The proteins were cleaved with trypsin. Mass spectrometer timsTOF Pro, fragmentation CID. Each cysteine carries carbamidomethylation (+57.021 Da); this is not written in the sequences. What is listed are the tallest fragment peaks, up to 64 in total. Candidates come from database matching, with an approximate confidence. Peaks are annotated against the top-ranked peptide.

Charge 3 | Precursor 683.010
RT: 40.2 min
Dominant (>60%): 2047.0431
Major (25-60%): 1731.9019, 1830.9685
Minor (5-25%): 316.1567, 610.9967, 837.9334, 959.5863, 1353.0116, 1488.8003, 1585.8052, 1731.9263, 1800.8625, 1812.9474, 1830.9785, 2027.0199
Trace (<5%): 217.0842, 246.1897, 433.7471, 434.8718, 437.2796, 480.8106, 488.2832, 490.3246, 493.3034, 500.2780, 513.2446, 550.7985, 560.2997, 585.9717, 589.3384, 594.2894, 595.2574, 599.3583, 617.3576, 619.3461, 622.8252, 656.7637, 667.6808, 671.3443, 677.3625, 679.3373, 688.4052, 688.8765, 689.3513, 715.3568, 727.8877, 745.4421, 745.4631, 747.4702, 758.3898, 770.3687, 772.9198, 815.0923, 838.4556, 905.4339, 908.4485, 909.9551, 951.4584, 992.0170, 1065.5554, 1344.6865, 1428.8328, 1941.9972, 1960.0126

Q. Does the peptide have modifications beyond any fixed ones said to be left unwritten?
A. The answer is no.

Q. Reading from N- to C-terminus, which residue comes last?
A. Lysine, written K.

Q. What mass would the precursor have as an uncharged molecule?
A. 2046.008 Da, i.e. (m/z − 1.00728) × 3.

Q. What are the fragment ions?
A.
617.36	y5
745.44	y6
959.59	y8
619.35	y10²⁺
1488.80	y12
837.93	y13²⁺
1731.90	y14
1830.97	y15
611.00	y15³⁺
1960.01	y16
217.08	b2
316.16	b3
595.26	b10²⁺
599.36	y5-H2O
1812.95	y15-H2O
1942.00	y16-H2O
2047.04	p
500.28	int(KELE)

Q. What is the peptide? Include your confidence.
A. SEVGWNHYDTIKELEVK
Estimated probability: 99%